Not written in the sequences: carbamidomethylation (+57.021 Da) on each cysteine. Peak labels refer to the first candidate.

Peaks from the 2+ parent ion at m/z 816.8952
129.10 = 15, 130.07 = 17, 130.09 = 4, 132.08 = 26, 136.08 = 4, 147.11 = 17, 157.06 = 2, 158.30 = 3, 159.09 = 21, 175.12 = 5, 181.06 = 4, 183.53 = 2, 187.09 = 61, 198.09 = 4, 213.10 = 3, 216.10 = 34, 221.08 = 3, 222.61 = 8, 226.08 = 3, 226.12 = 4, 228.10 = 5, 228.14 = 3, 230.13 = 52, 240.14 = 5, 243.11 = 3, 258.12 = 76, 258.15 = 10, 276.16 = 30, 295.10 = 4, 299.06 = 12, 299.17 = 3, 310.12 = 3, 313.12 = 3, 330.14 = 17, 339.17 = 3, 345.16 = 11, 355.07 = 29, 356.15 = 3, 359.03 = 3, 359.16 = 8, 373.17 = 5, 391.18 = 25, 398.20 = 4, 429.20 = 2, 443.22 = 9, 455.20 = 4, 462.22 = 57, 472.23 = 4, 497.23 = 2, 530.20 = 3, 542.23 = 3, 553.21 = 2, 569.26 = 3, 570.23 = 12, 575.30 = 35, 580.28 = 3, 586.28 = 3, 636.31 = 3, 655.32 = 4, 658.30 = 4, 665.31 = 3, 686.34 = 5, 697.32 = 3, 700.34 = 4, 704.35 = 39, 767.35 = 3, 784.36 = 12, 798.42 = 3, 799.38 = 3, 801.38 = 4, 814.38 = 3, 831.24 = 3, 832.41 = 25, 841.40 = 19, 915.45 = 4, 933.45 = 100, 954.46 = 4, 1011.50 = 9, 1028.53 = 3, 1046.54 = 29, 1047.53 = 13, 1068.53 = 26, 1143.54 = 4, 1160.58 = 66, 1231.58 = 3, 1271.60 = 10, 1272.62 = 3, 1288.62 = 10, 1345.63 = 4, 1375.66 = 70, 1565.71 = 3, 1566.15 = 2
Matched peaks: 147.11 (y1+ +K), 276.16 (y2+ +E), 391.18 (y3+ +D), 462.22 (y4+ +A), 575.30 (y5+ +I), 704.35 (y6+ +E), 832.41 (y7+ +Q), 933.45 (y8+ +T), 1046.54 (y9+ +L), 1160.58 (y10+ +N), 1375.66 (y12+ +SQ), 258.12 (b2+ +AW), 345.16 (b3+ +S), 700.34 (b6+ +QNL), 129.10 (y1-H2O+), 130.09 (y1-NH3+), 258.15 (y2-H2O+), 373.17 (y3-H2O+), 686.34 (y6-H2O+), 915.45 (y8-H2O+), 1028.53 (y9-H2O+), 1143.54 (y10-NH3+), 1271.60 (y11-NH3+), 636.31 (y11-NH3++), 455.20 (b4-H2O+), 570.23 (b5-NH3+), 784.36 (b7-NH3+), 230.13 (a2+), 198.09 (internal SQ-H2O), 216.10 (internal SQ), 228.14 (internal NL), 243.11 (internal QN), 330.14 (internal SQN), 359.16 (internal TQE), 429.20 (internal EIAD), 443.22 (internal SQNL), 159.09 (immonium W)
Proposed sequence: AWSQNLTQEIADEK, probability 99%
Mods: none; Monoisotopic mass: 1631.7791 Da; Error: -2.0 ppm; Explained intensity: 69%; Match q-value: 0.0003; Specificity: one end was not made by the enzyme; Order not shown by the fragments: A1-W2

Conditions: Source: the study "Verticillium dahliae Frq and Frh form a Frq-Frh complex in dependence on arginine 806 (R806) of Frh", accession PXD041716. Material from Verticillium dahliae JR2 was analysed. Recorded for this sample: strain: JR2; material: mycelium; medium: simulated xylem medium; time: 2 days; extract: GFP pull-down eluate. Protein digestion was performed with trypsin. The instrument in this experiment was Q Exactive HF. These are deconvoluted peaks, so an ion of higher charge, the precursor included, can appear at its 1+ m/z.